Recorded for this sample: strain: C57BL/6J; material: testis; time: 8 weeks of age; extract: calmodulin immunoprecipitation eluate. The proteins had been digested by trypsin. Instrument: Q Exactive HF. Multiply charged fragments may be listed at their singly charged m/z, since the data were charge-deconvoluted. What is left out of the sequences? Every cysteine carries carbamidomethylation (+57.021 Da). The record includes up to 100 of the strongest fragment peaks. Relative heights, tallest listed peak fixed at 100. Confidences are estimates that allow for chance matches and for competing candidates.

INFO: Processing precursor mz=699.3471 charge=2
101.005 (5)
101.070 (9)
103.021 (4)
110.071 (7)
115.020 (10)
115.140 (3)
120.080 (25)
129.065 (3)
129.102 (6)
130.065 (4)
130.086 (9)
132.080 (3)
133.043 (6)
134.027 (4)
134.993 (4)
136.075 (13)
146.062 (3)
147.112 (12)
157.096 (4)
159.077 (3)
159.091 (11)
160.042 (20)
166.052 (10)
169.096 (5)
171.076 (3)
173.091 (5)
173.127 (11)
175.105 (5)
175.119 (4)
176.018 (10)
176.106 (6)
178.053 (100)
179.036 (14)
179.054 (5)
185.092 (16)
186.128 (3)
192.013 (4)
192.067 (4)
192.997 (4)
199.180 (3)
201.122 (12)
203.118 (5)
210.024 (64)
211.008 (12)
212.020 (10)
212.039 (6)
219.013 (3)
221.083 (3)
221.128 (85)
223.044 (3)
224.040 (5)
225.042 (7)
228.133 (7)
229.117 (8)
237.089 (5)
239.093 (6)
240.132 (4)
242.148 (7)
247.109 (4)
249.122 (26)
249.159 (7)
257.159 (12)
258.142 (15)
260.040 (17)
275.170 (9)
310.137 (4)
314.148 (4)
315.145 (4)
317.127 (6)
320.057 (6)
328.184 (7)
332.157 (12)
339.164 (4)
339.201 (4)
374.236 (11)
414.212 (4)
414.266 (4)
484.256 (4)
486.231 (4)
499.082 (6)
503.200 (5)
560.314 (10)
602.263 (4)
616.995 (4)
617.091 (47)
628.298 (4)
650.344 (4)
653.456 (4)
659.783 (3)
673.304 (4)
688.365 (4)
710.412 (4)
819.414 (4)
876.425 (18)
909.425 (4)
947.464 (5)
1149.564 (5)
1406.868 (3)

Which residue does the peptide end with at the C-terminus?
The residue is lysine (K).

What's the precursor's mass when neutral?
The calculation (m/z − 1.00728) × 2 returns 1396.680 Da.

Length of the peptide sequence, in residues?
A total of 12 residues.

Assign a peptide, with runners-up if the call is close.
TFTTAGMQWVQK
Certainty: almost certain

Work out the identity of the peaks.
imm(Q) (101.070), imm(F) (120.080), y1-H2O (129.102), y1-NH3 (130.086), y1 (147.112), imm(W) (159.091), a2 (221.128), b2 (249.122), y2-H2O (257.159), y2-NH3 (258.142), y2 (275.170), int(GMQ) (317.127), b3-H2O (332.157), y3 (374.236), int(QWV) (414.212), int(GMQW) (503.200), y4 (560.314), y5 (688.365), y6 (819.414), y7 (876.425), y8 (947.464), y10 (1149.564)

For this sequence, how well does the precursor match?
Referenced to the computed m/z of 699.3477, the error is -0.9 ppm.